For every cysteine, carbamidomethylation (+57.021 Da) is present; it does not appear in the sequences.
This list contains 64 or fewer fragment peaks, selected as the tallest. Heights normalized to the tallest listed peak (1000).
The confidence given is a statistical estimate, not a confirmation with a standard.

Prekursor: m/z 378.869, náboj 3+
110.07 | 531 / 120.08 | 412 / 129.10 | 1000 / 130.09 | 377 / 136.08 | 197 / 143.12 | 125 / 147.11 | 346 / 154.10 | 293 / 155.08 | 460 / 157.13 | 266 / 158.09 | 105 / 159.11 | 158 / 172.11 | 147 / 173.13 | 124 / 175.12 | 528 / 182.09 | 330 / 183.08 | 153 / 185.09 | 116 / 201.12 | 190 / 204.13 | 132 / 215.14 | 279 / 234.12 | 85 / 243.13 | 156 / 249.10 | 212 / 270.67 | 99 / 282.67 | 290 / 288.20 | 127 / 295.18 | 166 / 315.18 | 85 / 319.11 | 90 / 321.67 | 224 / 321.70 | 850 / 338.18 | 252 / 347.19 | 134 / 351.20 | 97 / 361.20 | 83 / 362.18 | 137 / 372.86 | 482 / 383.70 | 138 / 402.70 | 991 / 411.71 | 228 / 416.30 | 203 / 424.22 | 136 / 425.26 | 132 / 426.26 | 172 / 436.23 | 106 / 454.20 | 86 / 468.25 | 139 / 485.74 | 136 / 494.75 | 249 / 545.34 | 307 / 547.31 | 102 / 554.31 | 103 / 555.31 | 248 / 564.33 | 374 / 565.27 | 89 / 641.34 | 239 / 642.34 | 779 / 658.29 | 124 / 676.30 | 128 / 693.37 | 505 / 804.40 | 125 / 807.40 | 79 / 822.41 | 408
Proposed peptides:
#1 QALEEGRFGK	0.99
Mods: none
Explained intensity: 51%
Backbone bonds with an ion: 7 of 9
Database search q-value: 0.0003
Neutral mass: 1133.585 Da
Peaks accounted for:
ion	m/z
y1-H2O	129.10
y7-H2O++	402.70
y6	693.37
precursor-H2O+++	372.86
imm. F	120.08
y7	822.41
y1-NH3	130.09
y5	564.33
y1	147.11
b2-H2O	182.09
y5++	282.67
internal LE-CO	215.14
y6-H2O++	338.18
b9++	494.75
y7++	411.71
b3-H2O	295.18
internal LE	243.13
b2-NH3	183.08
a2	172.11
y8++	468.25
b7-H2O++	383.70
b9-H2O++	485.74
b4-H2O	424.22
y6++	347.19
y2	204.13
y7-H2O	804.40
y3	351.20
internal GRF	361.20

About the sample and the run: Digestion of the proteins employed trypsin. Fragmentation by HCD; spectra measured on Orbitrap Exploris 480.